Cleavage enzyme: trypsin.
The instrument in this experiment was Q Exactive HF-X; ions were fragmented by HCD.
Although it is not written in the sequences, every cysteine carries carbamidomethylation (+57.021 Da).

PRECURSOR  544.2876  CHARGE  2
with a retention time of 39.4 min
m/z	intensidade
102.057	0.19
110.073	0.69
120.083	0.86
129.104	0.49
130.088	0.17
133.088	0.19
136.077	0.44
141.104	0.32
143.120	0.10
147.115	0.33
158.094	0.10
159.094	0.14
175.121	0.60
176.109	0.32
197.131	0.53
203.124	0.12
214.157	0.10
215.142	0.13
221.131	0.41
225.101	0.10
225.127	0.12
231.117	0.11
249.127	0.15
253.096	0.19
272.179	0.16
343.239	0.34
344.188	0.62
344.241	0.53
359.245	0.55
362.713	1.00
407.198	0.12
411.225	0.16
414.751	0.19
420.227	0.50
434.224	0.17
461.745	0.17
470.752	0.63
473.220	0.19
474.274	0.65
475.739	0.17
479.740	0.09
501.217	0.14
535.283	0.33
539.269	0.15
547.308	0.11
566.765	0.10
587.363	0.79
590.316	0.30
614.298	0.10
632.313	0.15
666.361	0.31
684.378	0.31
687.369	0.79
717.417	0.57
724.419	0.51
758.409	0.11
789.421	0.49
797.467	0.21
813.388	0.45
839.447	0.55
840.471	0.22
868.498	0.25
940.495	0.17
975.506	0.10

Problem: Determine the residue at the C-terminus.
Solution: Arginine (R)

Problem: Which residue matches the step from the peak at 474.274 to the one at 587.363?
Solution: The gap equals 113.089 and corresponds to leucine or isoleucine (L/I), which has a residue mass of 113.084.

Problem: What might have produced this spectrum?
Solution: FTDHLDALR, secure

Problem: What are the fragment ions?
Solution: {"175.121": "y1", "359.245": "y3", "474.274": "y4", "587.363": "y5", "724.419": "y6", "362.713": "y6++", "839.447": "y7", "420.227": "y7++", "940.495": "y8", "470.752": "y8++", "249.127": "b2", "501.217": "b4", "614.298": "b5", "158.094": "y1-NH3", "411.225": "y7-H2O++", "461.745": "y8-H2O++", "231.117": "b2-H2O", "221.131": "a2", "473.220": "a4", "535.283": "parent-H2O++", "225.101": "int. DH-CO", "253.096": "int. DH", "110.073": "imm(H)", "120.083": "imm(F)"}